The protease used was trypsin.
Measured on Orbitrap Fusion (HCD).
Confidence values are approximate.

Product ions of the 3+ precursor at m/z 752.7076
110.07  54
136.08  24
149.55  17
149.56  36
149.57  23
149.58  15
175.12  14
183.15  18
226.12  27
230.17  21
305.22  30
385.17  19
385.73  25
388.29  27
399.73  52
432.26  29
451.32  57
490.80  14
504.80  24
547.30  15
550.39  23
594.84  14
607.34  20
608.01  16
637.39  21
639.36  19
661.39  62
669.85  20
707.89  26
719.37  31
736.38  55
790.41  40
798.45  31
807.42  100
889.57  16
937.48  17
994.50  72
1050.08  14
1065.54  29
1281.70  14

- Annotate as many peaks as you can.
  - 175.12: y1 +R
- 432.26: y4 +LSG
- 719.37: y7 +TAD
- 790.41: y8 +A
- 937.48: y9 +F
- 994.50: y10 +G
- 1065.54: y11 +A
- 607.34: b3 +[+304.2071]-SSQ
- 736.38: b4 +E
- 807.42: b5 +A
- 385.17: internal-EAPS
- 305.22: whole tag

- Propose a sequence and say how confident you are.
  [+304.2071]-SSQEAPSAEAGFATADLSGR
ID confidence: very strong

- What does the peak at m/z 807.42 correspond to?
  At m/z 807.42: b5, corresponding to the first 5 residues (SSQEA), charge 1+.

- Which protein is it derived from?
  Coordinator of PRMT5 and differentiation stimulator (Coprs, Q9CQ13), residues 15 to 34.

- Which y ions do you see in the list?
  y1, y4, y7, y8, y9, y10 and y11.